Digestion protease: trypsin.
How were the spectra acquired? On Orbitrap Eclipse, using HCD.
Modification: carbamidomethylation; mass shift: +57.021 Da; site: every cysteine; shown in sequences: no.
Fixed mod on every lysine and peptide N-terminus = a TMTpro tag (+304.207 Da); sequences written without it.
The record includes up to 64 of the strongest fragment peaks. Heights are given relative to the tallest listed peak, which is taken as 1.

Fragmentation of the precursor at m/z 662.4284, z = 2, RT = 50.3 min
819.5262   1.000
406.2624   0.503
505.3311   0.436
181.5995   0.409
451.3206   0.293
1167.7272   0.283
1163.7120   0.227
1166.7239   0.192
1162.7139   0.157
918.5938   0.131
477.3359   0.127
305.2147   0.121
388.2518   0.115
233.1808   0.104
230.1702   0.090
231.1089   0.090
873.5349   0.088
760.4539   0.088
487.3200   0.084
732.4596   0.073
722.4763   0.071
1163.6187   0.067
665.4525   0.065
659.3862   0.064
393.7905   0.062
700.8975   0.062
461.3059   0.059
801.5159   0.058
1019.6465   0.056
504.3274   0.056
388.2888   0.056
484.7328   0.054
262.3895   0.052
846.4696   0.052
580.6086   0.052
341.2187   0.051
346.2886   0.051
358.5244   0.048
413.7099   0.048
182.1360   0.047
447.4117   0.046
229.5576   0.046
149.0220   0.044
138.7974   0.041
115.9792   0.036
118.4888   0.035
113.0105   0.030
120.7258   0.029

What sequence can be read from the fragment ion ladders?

The 2+ precursor at m/z 662.4284 corresponds to a neutral mass of 1322.842 Da.

Stepping through the y ions from the C-terminus, beginning from water plus a proton (19.018):
y1 451.3206: +432.3028 = K(+304.21)
y3 665.4525: +214.1319 = a gap that fits L/I + T (order open)
y4 722.4763: +57.0238 = G
y5 819.5262: +97.0499 = P
y6 918.5938: +99.0676 = V
End of the y ladder to MH+: 405.26 = T with the terminal +304.21

b ions: N-terminus first, starting mass one proton (1.007):
b1 406.2624: +405.2551 = T with the terminal +304.21
b2 505.3311: +99.0687 = V
b? 760.4539: +255.1228 = residues not identified by this step
b? 873.5349: +113.0810 = L/I
From the last b ion up to MH+ less water: 432.30 = K(+304.21)

b 760.4539 plus y 665.4525 differs from the neutral mass plus two protons by 101.05 = T

This spectrum was matched to TVPGTLK, which has a computed mass of 1322.842 Da. The mass differences alone cannot distinguish L from I.

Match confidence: 0.99
Peaks accounted for: 305.2147 -> intact tag | 406.2624 -> b_1 | 451.3206 -> y_1 | 477.3359 -> a_2 | 487.3200 -> b_2-H2O | 505.3311 -> b_2 | 665.4525 -> y_3 | 722.4763 -> y_4 | 732.4596 -> a_5 | 760.4539 -> b_5 | 801.5159 -> y_5-H2O | 819.5262 -> y_5 | 873.5349 -> b_6 | 918.5938 -> y_6